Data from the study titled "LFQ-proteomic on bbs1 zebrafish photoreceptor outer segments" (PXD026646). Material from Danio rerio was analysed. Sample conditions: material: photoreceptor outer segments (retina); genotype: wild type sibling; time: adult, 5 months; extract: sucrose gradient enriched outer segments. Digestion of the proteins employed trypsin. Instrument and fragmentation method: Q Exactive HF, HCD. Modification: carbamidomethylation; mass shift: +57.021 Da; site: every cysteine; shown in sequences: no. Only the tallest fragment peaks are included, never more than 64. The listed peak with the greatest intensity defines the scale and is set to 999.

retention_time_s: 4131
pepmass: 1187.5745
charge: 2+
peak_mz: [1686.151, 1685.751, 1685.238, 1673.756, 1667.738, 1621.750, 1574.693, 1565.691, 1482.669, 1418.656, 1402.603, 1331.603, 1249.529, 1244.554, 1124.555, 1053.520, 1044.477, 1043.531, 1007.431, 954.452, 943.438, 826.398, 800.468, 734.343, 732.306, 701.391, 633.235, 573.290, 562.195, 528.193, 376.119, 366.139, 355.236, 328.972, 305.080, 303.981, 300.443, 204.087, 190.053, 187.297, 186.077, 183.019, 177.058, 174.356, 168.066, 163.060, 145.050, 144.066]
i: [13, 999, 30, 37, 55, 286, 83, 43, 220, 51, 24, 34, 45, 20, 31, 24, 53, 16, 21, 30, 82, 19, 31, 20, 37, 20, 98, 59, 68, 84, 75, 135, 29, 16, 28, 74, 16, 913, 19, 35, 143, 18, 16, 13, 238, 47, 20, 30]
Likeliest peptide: LLQFAQVGDASAETPGSEPEAEK
Reliability: strong
Alternatives: none found
Formula: C102H160N26O39; Calculated monoisotopic mass: 2373.1336 Da; Cleavages seen: 8 of 22; Protein match: Zgc:56548 (rom1b, Q7ZWC5); Position in protein: 326-348; Protein's organism: Danio rerio; Order not fixed by the main ion series: L1-Q3, F4-Q6, G8-A10, A12-E13, P15-E18, P19-K23
Peaks accounted for:
m/z 1574.693: y16
m/z 943.438: y9
m/z 573.290: y5
m/z 1044.477: y10
m/z 1673.756: y17
m/z 1331.603: y13
m/z 800.468: b7
m/z 355.236: b3
m/z 1244.554: y12
m/z 701.391: b6